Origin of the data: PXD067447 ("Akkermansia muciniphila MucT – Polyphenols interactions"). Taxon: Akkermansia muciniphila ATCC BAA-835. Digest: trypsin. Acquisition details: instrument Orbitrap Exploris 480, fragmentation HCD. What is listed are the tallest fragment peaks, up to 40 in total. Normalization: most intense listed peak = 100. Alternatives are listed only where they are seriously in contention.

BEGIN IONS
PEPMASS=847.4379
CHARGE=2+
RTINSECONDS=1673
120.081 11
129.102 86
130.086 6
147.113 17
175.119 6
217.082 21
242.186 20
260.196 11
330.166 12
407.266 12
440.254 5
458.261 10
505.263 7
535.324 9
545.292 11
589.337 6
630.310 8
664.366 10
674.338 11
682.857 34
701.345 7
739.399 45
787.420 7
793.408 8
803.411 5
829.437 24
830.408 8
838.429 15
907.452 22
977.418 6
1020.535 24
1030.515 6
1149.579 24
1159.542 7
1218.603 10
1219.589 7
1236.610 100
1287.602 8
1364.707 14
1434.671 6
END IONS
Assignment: TDLKSELNEEQFIK
Estimated confidence: 0.99
Mods: none | Elemental formula: C74H120N18O27 | Theoretical neutral mass: 1692.8570 Da | Precursor mass error: +2.5 ppm | Intensity explained: 87% | Bond coverage: 12 of 13 | Protein's organism: Akkermansia muciniphila | Measured neutral mass: 1692.861 Da | Stretches of unproven order: T1-D2
Ions assigned: imm. F 120.081; y1-H2O 129.102; y1-NH3 130.086; y1 147.113; b2 217.082; y2-H2O 242.186; y2 260.196; b3 330.166; y3 407.266; b4-H2O 440.254; b4 458.261; y4 535.324; b5 545.292; y5 664.366; b6 674.338; y11++ 682.857; y12++ 739.399; b7 787.420; y6 793.408; prec-H2O++ 838.429; y7 907.452; y8 1020.535; y9 1149.579; b10 1159.542; y10-H2O 1218.603; y10-NH3 1219.589; y10 1236.610; b11 1287.602; y11 1364.707; b12 1434.671